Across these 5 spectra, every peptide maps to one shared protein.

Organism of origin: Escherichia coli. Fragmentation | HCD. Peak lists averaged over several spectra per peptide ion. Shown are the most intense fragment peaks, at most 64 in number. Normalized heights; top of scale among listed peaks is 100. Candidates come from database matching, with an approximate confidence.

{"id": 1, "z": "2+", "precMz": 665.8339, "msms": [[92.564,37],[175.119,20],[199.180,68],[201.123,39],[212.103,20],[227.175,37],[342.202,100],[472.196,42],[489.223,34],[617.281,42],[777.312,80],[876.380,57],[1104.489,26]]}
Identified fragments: 175.119 is y1, 489.223 is y4, 617.281 is y6, 777.312 is y7, 876.380 is y8, 1104.489 is y10, 227.175 is b2, 342.202 is b3, 472.196 is y4-NH3, 199.180 is a2, 212.103 is internal PN
Top hit: LLDIVC(+57.02)GAPNCR (99%)

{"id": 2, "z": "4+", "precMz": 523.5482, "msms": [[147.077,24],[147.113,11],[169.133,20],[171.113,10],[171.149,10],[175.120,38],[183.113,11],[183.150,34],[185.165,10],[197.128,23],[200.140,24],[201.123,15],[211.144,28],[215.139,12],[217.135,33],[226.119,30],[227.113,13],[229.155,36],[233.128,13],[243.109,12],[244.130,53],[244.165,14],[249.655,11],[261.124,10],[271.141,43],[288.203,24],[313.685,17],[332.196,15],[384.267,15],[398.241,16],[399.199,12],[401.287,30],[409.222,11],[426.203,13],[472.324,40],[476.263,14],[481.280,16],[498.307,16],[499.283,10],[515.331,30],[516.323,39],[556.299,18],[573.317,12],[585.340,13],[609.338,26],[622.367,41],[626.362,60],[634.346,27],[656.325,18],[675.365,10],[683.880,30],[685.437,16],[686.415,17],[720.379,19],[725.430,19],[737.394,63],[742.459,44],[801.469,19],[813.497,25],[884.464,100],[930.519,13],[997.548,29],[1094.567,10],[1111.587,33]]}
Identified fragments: 147.113 is y1, 622.367 is y5, 737.394 is y6, 884.464 is y7, 997.548 is y8, 499.283 is y8²⁺, 1111.587 is y9, 556.299 is y9²⁺, 634.346 is y11²⁺, 683.880 is y12²⁺, 498.307 is b5, 249.655 is b5²⁺, 626.362 is b6, 313.685 is b6²⁺, 725.430 is b7, 1094.567 is y9-NH3, 675.365 is y12-NH3²⁺, 211.144 is b2-NH3, 481.280 is b5-NH3, 609.338 is b6-NH3, 243.109 is internal NQ, 271.141 is internal GVN, 399.199 is internal GVNQ, 476.263 is internal VYRG
Top hit: KVGVNQVVGVNLFDVYRGK (99%)

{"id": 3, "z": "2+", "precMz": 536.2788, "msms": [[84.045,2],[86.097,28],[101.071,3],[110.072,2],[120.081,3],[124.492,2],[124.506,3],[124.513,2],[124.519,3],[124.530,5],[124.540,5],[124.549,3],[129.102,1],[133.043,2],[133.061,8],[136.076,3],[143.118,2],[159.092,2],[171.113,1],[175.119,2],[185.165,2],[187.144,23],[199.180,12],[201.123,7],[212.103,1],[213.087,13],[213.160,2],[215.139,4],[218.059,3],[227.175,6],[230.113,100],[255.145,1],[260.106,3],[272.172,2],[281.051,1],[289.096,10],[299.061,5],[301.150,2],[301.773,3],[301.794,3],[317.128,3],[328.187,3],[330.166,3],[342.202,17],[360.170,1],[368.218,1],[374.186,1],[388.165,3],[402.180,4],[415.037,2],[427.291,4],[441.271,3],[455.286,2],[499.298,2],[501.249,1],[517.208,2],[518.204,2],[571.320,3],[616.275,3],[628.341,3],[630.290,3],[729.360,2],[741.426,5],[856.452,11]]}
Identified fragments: 133.061 is y1, 230.113 is y2, 301.150 is y3, 518.204 is y5, 227.175 is b2, 342.202 is b3, 455.286 is b4, 212.103 is y2-H2O, 213.087 is y2-NH3, 199.180 is a2, 427.291 is a4, 185.165 is internal IV-CO, 213.160 is internal IV, 218.059 is internal C(+57.02)G, 260.106 is internal VC(+57.02), 289.096 is internal C(+57.02)GA, 317.128 is internal VC(+57.02)G, 328.187 is internal DIV, 388.165 is internal VC(+57.02)GA, 441.271 is internal LDIV, 86.097 is immonium L/I, 133.043 is immonium C(cam)
Top hit: LLDIVC(+57.02)GAPN (99%)

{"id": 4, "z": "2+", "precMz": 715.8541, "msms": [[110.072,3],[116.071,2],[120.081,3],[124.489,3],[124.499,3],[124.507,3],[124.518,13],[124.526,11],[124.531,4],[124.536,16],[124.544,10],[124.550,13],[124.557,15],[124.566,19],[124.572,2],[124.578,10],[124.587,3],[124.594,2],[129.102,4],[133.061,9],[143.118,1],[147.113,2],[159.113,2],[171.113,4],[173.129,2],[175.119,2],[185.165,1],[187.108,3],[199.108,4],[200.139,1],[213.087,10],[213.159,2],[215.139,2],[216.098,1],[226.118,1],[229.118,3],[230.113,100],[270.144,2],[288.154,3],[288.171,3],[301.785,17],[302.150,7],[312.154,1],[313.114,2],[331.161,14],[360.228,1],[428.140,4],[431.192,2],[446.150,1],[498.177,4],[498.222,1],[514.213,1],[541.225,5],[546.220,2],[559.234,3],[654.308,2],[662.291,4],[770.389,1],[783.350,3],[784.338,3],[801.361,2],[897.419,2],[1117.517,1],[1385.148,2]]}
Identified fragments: 133.061 is y1, 230.113 is y2, 331.161 is y3, 229.118 is b2, 559.234 is b5, 801.361 is b7, 213.087 is y2-NH3, 541.225 is b5-H2O, 654.308 is b6-H2O, 783.350 is b7-H2O, 784.338 is b7-NH3, 897.419 is b8-NH3, 159.113 is internal SV-CO, 171.113 is internal TP-CO, 187.108 is internal SV, 199.108 is internal TP, 215.139 is internal TI, 216.098 is internal NT, 270.144 is internal SVT-H2O, 288.154 is internal SVT, 446.150 is internal DDNT
Top hit: LDDNTIEISVTPN (99%)

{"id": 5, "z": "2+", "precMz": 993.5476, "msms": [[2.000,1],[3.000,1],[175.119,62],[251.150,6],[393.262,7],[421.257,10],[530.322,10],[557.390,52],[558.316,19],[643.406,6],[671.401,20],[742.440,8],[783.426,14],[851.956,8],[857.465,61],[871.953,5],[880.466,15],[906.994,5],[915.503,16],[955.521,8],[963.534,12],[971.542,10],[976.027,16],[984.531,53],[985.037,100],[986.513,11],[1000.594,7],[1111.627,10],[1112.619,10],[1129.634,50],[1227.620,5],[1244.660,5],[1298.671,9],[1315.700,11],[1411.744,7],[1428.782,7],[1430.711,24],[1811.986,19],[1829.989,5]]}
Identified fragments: 175.119 is y1, 557.390 is y4, 1000.594 is y8, 1129.634 is y9, 1244.660 is y10, 1315.700 is y11, 1428.782 is y12, 783.426 is y13²⁺, 851.956 is y14²⁺, 880.466 is y15²⁺, 421.257 is b4, 558.316 is b5, 671.401 is b6, 742.440 is b7, 857.465 is b8, 986.513 is b9, 1811.986 is b16, 1111.627 is y9-H2O, 1112.619 is y9-NH3, 1298.671 is y11-NH3, 871.953 is y15-NH3²⁺, 393.262 is a4, 530.322 is a5, 643.406 is a6, 985.037 is precursor-NH3²⁺, 251.150 is internal HI
Top hit: LIGHHIADEQVTDILRR (99%)

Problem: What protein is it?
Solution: Phenylalanine--tRNA ligase beta subunit (pheT, P07395).

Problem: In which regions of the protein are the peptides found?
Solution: LLDIVCGAPN (74-83), LLDIVCGAPNCR (74-85), LDDNTIEISVTPN (153-165), LIGHHIADEQVTDILRR (416-432), KVGVNQVVGVNLFDVYRGK (729-747).

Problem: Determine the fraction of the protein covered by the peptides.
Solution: 61 of 795 residues, which is 8%.